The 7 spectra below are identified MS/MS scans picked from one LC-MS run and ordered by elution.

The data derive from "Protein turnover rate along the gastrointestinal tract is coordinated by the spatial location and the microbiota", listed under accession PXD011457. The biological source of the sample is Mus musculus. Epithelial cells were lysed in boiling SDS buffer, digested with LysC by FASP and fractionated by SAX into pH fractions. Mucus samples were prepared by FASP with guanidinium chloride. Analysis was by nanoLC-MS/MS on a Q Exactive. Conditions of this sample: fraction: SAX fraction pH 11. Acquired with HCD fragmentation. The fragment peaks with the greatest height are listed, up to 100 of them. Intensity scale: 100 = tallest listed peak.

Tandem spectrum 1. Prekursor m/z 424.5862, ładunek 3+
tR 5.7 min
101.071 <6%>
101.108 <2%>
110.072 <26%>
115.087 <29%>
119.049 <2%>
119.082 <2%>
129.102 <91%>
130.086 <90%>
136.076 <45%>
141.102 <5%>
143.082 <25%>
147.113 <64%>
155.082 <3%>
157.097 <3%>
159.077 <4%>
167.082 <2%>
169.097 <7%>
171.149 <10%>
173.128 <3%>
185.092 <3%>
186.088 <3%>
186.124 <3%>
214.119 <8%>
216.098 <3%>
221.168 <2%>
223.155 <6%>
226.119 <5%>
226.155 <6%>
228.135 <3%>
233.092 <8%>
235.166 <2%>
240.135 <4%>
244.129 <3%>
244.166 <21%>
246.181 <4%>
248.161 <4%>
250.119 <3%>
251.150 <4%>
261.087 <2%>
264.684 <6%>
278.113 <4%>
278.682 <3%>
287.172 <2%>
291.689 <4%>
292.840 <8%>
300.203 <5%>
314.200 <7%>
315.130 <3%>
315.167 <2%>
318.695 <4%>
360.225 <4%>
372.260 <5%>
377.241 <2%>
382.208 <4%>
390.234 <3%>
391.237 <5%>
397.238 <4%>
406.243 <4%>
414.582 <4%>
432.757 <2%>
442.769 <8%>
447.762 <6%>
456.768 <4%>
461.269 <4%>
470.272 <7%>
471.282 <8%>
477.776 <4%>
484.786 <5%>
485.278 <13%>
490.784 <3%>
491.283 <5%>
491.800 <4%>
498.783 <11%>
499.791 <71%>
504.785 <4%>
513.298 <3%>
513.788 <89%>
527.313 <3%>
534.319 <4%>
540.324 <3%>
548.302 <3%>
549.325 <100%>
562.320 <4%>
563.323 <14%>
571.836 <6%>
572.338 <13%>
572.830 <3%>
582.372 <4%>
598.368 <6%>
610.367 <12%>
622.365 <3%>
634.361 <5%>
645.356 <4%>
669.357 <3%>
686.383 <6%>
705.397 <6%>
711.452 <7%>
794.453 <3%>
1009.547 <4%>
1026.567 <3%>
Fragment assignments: 129.102 y(1)-H2O; 130.086 y(1)-NH3; 513.788 b(11)^2+; 147.113 y(1); 115.087 a(2); 143.082 b(2); 563.323 b(12)^2+; 485.278 b(10)^2+; 610.367 b(6)-NH3; 214.119 internal GGV; 314.200 b(6)^2+; 447.762 b(9)-H2O^2+; 360.225 y(4); 246.181 y(2); 406.243 b(8)^2+; 645.356 y(7); 504.785 b(11)-H2O^2+; 1009.547 b(11)-NH3; 397.238 b(8)-H2O^2+; 461.269 y(5); 456.768 b(9)^2+; 1026.567 b(11); 548.302 y(6); 278.682 b(5)^2+; 216.098 internal TGG; 794.453 b(8)-NH3; 235.166 b(4)^2+; 315.167 internal TGGV; 101.108 imm. K
Best match: AARK[+42.0470]SAPSTGGVK
Match probability: 0.85
Not ruled out: none of these (0.15)

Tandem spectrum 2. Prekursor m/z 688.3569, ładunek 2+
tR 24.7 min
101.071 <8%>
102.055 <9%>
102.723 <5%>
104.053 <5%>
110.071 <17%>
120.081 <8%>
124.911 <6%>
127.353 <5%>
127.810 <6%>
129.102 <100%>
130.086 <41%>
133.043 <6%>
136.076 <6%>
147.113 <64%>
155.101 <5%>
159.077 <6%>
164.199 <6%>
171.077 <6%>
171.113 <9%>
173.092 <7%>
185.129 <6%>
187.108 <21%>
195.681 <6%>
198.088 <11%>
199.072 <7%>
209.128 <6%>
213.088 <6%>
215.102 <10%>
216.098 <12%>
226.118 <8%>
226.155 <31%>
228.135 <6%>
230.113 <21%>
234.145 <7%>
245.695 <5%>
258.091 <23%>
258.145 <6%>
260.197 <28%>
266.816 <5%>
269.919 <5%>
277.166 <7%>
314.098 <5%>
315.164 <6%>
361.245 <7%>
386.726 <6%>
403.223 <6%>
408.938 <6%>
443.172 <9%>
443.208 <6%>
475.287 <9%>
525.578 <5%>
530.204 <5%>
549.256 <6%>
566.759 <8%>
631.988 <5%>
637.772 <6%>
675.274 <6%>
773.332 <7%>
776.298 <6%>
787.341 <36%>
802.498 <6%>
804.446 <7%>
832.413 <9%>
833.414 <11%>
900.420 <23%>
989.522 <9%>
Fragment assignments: 129.102 y(1)-H2O; 147.113 y(1); 130.086 y(1)-NH3; 787.341 b(7); 226.155 b(2); 260.197 y(2); 900.420 b(8); 443.172 internal PC[+57.0215]GQ; 475.287 y(4); 989.522 y(9); 102.055 imm. E; 101.071 imm. Q; 361.245 y(3); 804.446 y(7); 549.256 b(10)-H2O^2+; 133.043 imm. C(cam); 209.128 b(2)-NH3; 443.208 b(4); 530.204 internal PC[+57.0215]GQS
Best match: KPC[+57.0215]GQSEINTLK as its M+1 isotope
Match probability: 0.99
Not ruled out: none close

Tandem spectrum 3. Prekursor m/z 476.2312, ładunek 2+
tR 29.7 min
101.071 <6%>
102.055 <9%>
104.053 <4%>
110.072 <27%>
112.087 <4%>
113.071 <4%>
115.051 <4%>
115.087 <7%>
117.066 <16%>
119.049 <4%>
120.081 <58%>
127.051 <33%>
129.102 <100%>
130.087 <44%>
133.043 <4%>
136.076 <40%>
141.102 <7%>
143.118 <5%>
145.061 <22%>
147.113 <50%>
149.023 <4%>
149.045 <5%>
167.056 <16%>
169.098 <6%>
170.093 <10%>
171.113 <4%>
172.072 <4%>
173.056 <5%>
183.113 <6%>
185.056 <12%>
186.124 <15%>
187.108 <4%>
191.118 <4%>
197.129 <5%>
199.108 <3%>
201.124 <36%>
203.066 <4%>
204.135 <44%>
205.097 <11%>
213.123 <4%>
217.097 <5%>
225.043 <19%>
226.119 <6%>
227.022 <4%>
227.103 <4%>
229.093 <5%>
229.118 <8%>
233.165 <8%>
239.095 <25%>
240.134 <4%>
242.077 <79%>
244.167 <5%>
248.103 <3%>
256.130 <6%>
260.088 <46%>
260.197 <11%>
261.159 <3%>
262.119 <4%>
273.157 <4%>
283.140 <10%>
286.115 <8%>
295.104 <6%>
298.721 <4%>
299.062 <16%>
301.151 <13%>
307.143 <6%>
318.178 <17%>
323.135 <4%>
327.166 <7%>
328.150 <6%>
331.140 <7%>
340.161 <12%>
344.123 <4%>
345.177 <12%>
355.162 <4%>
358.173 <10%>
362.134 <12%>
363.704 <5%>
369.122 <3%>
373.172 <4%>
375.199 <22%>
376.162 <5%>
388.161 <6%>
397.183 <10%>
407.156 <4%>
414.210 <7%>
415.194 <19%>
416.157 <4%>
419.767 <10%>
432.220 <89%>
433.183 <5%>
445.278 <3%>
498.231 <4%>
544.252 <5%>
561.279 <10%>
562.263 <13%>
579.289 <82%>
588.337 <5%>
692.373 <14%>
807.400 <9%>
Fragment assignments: 129.102 y(1)-H2O; 432.220 y(5); 579.289 y(6); 242.077 b(3)-H2O; 120.081 imm. F; 147.113 y(1); 260.088 b(3); 204.135 y(2); 130.087 y(1)-NH3; 201.124 internal DL-CO; 127.051 b(2)-H2O; 145.061 b(2); 375.199 y(4); 415.194 y(5)-NH3; 318.178 y(3); 117.066 a(2); 186.124 y(2)-H2O; 692.373 y(7); 301.151 y(3)-NH3; 562.263 y(6)-NH3; 185.056 internal SD-H2O; 345.177 a(4); 205.097 internal FG; 358.173 y(4)-NH3; 807.400 y(8); 286.115 internal GGNG; 229.118 internal DL; 233.165 internal LF-CO; 376.162 internal FGGN; 229.093 internal GGN; 262.119 internal FGG; 203.066 internal SD; 187.108 y(2)-NH3; 172.072 internal GN; 115.051 internal GG; 373.172 b(4); 355.162 b(4)-H2O; 261.159 internal LF
Best match: GSDLFGGNGK
Match probability: 0.99
Not ruled out: none close

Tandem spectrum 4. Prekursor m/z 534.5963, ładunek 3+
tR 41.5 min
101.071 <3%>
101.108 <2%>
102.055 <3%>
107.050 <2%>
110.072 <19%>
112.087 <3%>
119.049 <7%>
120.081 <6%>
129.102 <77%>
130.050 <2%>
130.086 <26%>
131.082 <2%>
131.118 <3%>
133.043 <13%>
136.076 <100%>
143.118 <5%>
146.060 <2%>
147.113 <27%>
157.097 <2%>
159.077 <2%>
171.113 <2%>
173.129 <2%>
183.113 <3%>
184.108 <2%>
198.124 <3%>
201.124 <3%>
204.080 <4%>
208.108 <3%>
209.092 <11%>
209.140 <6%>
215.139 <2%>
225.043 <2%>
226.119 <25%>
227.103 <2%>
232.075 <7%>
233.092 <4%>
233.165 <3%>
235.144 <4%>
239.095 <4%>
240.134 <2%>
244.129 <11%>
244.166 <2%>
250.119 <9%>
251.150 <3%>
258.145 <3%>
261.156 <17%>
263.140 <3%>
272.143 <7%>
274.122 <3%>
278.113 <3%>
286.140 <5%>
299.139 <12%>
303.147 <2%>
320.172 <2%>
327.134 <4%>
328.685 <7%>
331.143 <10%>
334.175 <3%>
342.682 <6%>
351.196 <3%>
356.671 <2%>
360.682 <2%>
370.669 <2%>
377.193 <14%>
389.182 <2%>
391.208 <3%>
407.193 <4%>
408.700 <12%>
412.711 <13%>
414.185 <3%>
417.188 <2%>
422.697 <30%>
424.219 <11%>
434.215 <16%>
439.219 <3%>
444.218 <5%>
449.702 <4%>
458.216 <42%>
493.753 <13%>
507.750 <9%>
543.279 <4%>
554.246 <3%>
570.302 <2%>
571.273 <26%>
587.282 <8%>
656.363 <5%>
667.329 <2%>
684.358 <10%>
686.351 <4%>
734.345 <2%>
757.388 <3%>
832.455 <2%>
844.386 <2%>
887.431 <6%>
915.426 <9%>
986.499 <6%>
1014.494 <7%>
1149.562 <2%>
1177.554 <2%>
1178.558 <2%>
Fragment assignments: 136.076 imm. Y; 129.102 y(1)-H2O; 458.216 b(7)^2+; 422.697 b(6)^2+; 147.113 y(1); 571.273 b(4); 130.086 y(1)-NH3; 110.072 imm. H; 261.156 y(2); 434.215 b(3); 133.043 imm. C(cam); 299.139 internal YY-CO; 244.129 y(2)-NH3; 424.219 y(3); 684.358 b(5); 331.143 internal C[+57.0215]AV; 250.119 a(2); 915.426 b(7); 507.750 b(8)^2+; 587.282 y(4); 232.075 internal C[+57.0215]A; 1014.494 b(8); 342.682 b(5)^2+; 887.431 a(7); 986.499 a(8); 656.363 a(5); 143.118 internal AV-CO; 286.140 b(4)^2+; 204.080 internal C[+57.0215]A-CO; 235.144 internal VY-CO; 449.702 b(7)-NH3^2+; 543.279 a(4); 327.134 internal YY; 686.351 y(5); 407.193 y(3)-NH3; 263.140 internal VY; 757.388 y(6); 251.150 internal HL; 554.246 b(4)-NH3; 414.185 b(6)-NH3^2+; 278.113 b(2); 334.175 internal AVY; 112.087 imm. R-NH3; 274.122 internal LC[+57.0215]; 320.172 internal YR; 1178.558 b(9) 13C; 1149.562 a(9); 667.329 b(5)-NH3; 131.082 y(2)^2+; 1177.554 b(9); 844.386 b(6); 101.108 imm. K; 417.188 b(3)-NH3; 171.113 internal AV
Best match: NYRHLC[+57.0215]AVYYNK as its M+1 isotope
Match probability: 0.99
Not ruled out: none close

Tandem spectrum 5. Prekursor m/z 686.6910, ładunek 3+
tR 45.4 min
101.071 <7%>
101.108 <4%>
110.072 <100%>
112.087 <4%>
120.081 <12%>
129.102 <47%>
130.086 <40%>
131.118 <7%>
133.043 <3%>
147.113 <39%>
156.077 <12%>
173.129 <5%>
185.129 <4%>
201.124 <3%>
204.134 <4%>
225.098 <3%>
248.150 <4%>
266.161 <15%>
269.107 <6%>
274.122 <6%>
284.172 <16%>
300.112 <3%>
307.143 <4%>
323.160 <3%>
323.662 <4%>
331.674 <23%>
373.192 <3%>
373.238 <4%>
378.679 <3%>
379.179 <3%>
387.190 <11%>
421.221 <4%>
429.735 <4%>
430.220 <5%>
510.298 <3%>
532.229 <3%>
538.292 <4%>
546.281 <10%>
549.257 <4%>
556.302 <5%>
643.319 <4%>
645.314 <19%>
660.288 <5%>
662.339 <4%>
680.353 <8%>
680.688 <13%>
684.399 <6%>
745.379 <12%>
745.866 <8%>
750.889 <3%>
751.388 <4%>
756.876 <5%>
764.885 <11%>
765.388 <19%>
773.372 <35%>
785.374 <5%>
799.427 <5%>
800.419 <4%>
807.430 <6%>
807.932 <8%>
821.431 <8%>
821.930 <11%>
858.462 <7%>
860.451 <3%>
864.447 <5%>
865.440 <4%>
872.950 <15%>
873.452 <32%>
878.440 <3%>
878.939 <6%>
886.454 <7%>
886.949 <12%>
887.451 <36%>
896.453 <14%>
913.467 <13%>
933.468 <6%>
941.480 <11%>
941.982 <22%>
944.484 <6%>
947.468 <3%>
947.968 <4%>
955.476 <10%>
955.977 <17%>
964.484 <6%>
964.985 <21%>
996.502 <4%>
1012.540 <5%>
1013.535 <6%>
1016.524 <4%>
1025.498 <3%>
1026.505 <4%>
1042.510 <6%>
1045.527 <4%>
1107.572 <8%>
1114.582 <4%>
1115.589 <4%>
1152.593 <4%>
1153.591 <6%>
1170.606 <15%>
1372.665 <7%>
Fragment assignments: 110.072 imm. H; 129.102 y(1)-H2O; 130.086 y(1)-NH3; 147.113 y(1); 887.451 b(15)^2+ 13C; 773.372 b(6); 765.388 b(13)^2+ 13C; 645.314 b(5); 955.977 b(16)^2+ 13C; 284.172 y(2); 266.161 y(2)-H2O; 1170.606 y(10); 680.688 prec-NH3^3+ 13C; 913.467 y(7); 886.949 b(15)^2+; 745.379 a(6); 764.885 b(13)^2+; 821.930 b(14)^2+ 13C; 387.190 b(6)^2+; 955.476 b(16)^2+; 821.431 b(14)^2+; 680.353 prec-NH3^3+; 101.071 imm. Q; 1372.665 b(12); 858.462 a(7); 886.454 b(7); 878.939 b(15)-NH3^2+ 13C; 1013.535 y(8) 13C; 269.107 internal MH; 684.399 y(5); 274.122 b(2); 1153.591 y(10)-H2O 13C; 430.220 b(3); 799.427 y(6); 1012.540 y(8); 173.129 internal TV-CO; 112.087 imm. R-NH3; 101.108 imm. K; 1152.593 y(10)-H2O; 538.292 internal RLMH; 323.662 b(5)^2+ 13C; 323.160 b(5)^2+; 878.440 b(15)-NH3^2+; 133.043 imm. C(cam); 379.179 b(6)-NH3^2+ 13C; 378.679 b(6)-NH3^2+; 201.124 internal TV; 532.229 internal C[+57.0215]RTN
Best match: LC[+57.0215]RTNQIGTVNDRLMHK as its M+2 isotope
Match probability: 0.99
Not ruled out: none close

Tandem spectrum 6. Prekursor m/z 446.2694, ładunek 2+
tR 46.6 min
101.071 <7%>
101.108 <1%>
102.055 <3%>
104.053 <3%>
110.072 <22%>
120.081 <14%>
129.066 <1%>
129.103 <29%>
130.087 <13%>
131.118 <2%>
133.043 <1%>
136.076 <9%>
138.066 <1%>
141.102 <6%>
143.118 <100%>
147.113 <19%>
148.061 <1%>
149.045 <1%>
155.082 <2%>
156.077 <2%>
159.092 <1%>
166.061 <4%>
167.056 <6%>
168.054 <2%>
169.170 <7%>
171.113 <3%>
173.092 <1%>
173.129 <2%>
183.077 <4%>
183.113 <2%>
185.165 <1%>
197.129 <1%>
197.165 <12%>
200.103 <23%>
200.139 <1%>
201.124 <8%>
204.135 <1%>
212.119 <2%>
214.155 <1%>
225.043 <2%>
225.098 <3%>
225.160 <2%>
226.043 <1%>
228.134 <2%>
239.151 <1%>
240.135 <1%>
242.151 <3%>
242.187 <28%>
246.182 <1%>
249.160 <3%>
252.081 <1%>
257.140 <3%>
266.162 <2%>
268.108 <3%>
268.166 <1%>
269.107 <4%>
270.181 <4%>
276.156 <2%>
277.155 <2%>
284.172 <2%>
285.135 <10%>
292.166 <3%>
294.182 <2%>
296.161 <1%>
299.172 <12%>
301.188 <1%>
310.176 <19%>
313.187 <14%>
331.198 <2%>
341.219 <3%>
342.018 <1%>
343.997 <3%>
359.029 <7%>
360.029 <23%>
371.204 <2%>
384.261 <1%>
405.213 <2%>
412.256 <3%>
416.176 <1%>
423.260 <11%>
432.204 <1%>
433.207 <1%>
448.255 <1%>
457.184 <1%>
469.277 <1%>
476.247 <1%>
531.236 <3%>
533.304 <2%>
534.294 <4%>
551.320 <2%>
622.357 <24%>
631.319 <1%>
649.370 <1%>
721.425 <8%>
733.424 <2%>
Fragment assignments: 143.118 a(1); 129.103 y(1)-H2O; 242.187 a(2); 622.357 y(5); 200.103 internal AQ; 147.113 y(1); 310.176 y(2); 313.187 internal AQL; 130.087 y(1)-NH3; 299.172 internal VAQ; 423.260 y(3); 136.076 imm. Y; 721.425 y(6); 101.071 imm. Q; 270.181 b(2); 534.294 y(4)-NH3; 292.166 y(2)-H2O; 242.151 internal QL; 249.160 internal LY-CO; 412.256 internal VAQL; 171.113 b(1); 341.219 b(3); 551.320 y(4); 405.213 internal QLY; 277.155 internal LY; 214.155 internal QL-CO; 469.277 b(4); 101.108 imm. K; 476.247 internal AQLY
Best match: [+57.0215]-LVAQLYK
Match probability: 0.90
Not ruled out: none close

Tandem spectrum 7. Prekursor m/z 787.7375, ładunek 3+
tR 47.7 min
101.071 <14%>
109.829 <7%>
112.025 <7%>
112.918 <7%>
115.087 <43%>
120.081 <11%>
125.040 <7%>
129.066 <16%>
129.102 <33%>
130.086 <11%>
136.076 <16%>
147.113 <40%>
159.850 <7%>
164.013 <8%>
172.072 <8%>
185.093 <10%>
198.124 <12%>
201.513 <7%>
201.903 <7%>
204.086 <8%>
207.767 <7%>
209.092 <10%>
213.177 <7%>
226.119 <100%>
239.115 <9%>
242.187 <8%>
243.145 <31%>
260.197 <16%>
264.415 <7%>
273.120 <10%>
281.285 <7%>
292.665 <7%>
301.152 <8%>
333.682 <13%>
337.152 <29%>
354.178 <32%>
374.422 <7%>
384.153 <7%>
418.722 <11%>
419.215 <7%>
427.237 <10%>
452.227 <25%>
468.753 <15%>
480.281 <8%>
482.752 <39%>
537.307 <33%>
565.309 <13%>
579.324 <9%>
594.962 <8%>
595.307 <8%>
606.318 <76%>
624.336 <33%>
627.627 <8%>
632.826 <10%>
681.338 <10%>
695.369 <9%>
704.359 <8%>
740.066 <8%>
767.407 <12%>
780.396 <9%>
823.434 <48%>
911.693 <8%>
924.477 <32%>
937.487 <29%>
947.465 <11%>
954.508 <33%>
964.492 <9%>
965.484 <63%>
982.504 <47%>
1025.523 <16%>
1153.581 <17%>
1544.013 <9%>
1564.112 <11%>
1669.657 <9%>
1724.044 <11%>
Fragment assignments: 226.119 b(2); 606.318 y(6)-H2O; 965.484 b(9)-NH3; 823.434 y(9); 982.504 b(9); 147.113 y(1); 482.752 b(9)-H2O^2+; 954.508 a(9); 537.307 y(5); 624.336 y(6); 129.102 y(1)-H2O; 354.178 internal QPQ; 924.477 y(10); 937.487 y(19)-H2O^2+; 452.227 b(4)-NH3; 1153.581 y(12); 129.066 internal GA; 136.076 imm. Y; 1025.523 y(11); 260.197 y(2); 101.071 a(1); 333.682 b(6)-NH3^2+; 565.309 b(5)-NH3; 198.124 a(2); 418.722 b(8)-H2O^2+; 130.086 y(1)-NH3; 209.092 b(2)-NH3; 273.120 internal TNG; 185.093 internal PS; 681.338 y(14)-NH3^2+; 695.369 y(7); 964.492 b(9)-H2O; 780.396 b(7)-NH3; 595.307 b(11)-H2O^2+; 301.152 internal TGAA; 172.072 internal NG; 242.187 y(2)-H2O; 480.281 y(4); 419.215 b(8)-NH3^2+
Best match: QPSRITNGQPQQTTGAASGGYIK as its M+1 isotope
Match probability: 0.99
Not ruled out: none close